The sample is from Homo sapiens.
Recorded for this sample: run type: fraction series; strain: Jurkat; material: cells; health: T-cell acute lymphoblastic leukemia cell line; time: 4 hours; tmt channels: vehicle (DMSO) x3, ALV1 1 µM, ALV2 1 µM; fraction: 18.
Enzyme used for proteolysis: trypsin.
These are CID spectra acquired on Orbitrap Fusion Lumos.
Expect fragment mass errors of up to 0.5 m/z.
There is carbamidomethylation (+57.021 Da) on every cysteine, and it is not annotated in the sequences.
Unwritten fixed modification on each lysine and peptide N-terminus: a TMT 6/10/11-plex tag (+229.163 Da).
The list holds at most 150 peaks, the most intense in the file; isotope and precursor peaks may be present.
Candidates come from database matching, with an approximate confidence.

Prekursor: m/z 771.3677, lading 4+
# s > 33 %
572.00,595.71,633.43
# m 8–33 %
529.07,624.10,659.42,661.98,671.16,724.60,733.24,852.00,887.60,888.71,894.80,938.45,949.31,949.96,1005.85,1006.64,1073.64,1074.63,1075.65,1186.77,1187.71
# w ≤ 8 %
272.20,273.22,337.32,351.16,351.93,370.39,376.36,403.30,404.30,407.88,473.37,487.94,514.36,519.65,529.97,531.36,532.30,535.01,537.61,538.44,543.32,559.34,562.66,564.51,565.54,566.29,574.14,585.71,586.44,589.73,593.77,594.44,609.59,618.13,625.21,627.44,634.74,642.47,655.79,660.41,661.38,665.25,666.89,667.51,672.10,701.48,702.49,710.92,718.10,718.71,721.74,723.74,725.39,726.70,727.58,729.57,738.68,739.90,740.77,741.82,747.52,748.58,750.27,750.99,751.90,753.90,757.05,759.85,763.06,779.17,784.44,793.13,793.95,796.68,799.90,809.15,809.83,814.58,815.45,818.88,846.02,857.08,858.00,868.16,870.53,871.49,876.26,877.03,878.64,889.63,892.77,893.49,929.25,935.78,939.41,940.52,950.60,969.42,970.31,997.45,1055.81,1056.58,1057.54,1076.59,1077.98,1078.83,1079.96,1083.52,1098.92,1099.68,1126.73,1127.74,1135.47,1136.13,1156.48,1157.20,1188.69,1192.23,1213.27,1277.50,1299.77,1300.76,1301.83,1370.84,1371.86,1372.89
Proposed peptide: SSCHICTAADDHQALIWDIQQMPR
Posterior probability: 0.99
Also possible: none
Calculated monoisotopic mass: 3081.4422 Da
Mass error: -0.2 ppm
Explained intensity: 50%
Protein match: DDB1- and CUL4-associated factor 7 (DCAF7, P61962)
Species: Homo sapiens
Measured neutral mass: 3081.442 Da
Peptide ends: one end was not made by the enzyme
Peak identities:
272.20  y(2)+
403.30  y(3)+
531.36  y(4)+
659.42  y(5)+
887.60  y(7)+
1073.64  y(8)+
1186.77  y(9)+
1299.77  y(10)+
1370.84  y(11)+
750.27  y(12)++
876.26  y(14)++
564.51  b(3)+
701.48  b(4)+
814.58  b(5)+
407.88  b(5)++
666.89  b(10)++
724.60  b(11)++
793.13  b(12)++
529.07  b(12)+++
857.08  b(13)++
572.00  b(13)+++
595.71  b(14)+++
949.31  b(15)++
633.43  b(15)+++
1005.85  b(16)++
1056.58  y(8)-NH3+
532.30  y(4)+ iso1
660.41  y(5)+ iso1
702.49  b(4)+ iso1
1057.54  y(8)-NH3+ iso1
1074.63  y(8)+ iso1